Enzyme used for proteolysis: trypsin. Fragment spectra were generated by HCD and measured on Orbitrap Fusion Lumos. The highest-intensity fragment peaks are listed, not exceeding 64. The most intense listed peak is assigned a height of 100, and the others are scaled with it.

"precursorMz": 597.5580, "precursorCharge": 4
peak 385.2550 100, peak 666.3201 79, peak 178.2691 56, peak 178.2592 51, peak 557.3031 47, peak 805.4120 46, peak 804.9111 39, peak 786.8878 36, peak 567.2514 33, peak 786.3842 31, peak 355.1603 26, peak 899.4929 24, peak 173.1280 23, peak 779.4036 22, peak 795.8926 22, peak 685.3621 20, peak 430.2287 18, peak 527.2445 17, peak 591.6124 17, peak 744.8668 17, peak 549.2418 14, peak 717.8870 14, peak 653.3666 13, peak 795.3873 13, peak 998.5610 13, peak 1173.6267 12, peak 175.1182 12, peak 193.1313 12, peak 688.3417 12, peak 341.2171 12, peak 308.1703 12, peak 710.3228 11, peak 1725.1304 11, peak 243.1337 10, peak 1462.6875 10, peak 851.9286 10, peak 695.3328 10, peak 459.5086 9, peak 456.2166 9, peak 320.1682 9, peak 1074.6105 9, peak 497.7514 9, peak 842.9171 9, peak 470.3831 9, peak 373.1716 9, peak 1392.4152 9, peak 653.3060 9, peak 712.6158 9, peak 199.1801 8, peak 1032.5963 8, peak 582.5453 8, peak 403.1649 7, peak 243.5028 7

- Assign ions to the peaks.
  175.1182 (y(1) +R); 385.2550 (y(3) +PL); 193.1313 (y(3)++); 557.3031 (y(5) +GD); 685.3621 (y(6) +Q); 899.4929 (y(8) +TL); 998.5610 (y(9) +V); 653.3666 (y(12)++ +VAH); 717.8870 (y(13)++ +E); 804.9111 (y(14)++ +C[+71.0371]); 567.2514 (b(5)); 666.3201 (b(6) +V); 779.4036 (b(7) +I); 695.3328 (b(12)++); 744.8668 (b(13)++ +V); 795.3873 (b(14)++ +T); 851.9286 (b(15)++ +L); 549.2418 (b(5)-H2O); 786.3842 (b(14)-H2O++); 308.1703 (internal VAH); 341.2171 (internal QVI); 403.1649 (internal C[+71.0371]EV); 786.8878 (b(14)-H2O++ isotope); 795.8926 (b(14)++ isotope); 805.4120 (y(14)++ isotope)

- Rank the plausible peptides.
  1. DVHSQVIC[+71.0371]EVAHVTLQGDPLR [high]

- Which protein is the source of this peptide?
  Ig-like domain-containing protein (A0A2I3LSA8, Papio anubis), residues 554 to 574; the same sequence is also encoded elsewhere (other genes: 12).

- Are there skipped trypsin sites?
  No.

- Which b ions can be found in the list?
  b5, b6, b7, b12, b13, b14 and b15.

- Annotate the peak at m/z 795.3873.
  m/z 795.3873 is assigned as b(14)++, that is, the first 14 residues (DVHSQVICEVAHVT), charge 2+.